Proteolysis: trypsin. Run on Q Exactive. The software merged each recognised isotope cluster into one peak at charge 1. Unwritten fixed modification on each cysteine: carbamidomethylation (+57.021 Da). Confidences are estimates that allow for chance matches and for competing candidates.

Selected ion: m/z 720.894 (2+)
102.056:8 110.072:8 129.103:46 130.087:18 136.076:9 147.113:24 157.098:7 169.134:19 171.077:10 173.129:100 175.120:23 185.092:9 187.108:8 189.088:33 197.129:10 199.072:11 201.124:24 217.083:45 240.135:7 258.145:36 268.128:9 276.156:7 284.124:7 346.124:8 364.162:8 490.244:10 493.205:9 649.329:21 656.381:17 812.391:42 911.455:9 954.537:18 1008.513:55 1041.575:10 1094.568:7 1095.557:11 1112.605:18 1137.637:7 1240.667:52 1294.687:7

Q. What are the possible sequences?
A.
#1 SIGAASPRPQSLEK, probability 0.99

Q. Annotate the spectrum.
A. a2 (173.129); y12 (1240.667); y1-H2O (129.103); b3 (258.145); y1 (147.113); b2 (201.124); y1-NH3 (130.087); y8 (954.537); y10 (1112.605); y9 (1041.575); int SP (185.092); Imm-E (102.056); y2 (276.156); int SP-CO (157.098); b13 (1294.687); b3-H2O (240.135)